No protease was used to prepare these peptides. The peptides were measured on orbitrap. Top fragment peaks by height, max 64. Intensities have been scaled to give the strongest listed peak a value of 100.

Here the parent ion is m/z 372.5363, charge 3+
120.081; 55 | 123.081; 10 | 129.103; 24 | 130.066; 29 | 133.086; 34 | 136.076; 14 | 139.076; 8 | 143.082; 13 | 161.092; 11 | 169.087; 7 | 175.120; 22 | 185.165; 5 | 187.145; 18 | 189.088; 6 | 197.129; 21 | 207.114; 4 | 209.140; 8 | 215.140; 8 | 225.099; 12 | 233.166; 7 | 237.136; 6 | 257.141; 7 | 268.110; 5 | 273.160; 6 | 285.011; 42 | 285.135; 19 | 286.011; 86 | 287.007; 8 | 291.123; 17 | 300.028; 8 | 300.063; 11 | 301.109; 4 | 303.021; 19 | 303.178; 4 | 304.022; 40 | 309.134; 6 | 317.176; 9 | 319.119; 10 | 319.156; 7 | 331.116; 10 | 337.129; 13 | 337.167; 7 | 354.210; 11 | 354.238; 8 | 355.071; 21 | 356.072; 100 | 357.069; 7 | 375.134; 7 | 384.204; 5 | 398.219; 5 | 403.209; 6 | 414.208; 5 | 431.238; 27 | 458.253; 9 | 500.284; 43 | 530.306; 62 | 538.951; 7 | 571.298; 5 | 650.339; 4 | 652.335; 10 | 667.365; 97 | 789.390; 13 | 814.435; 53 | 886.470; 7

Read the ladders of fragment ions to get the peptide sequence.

Precursor m/z = 372.5363, charge = 3+, neutral mass = 1114.587 Da.

y series, read from the C-terminus, beginning at water plus a proton (19.018):
y1 175.120: +156.102 = R
y2 303.178: +128.058 = Q
y3 431.238: +128.060 = Q
y4 530.306: +99.068 = V
y5 667.365: +137.059 = H
y6 814.435: +147.070 = F
Delta (MH+ - last y): 301.16 = a gap (residues unknown)

Partial sequence: <gap 301.16>FHVQQR.

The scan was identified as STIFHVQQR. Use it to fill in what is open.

STI accounts for the 301.16 gap (calc. 301.164).
Peptide mass: 1114.588 Da (calculated).

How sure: 99%
Peak annotations: 120.08 immonium F, 161.09 a2, 175.12 y1, 189.09 b2, 257.14 y4-NH3++, 303.18 y2, 384.20 FHV internal, 398.22 IFH internal, 414.21 y3-NH3, 431.24 y3, 530.31 y4, 650.34 y5-NH3, 667.37 y5, 814.44 y6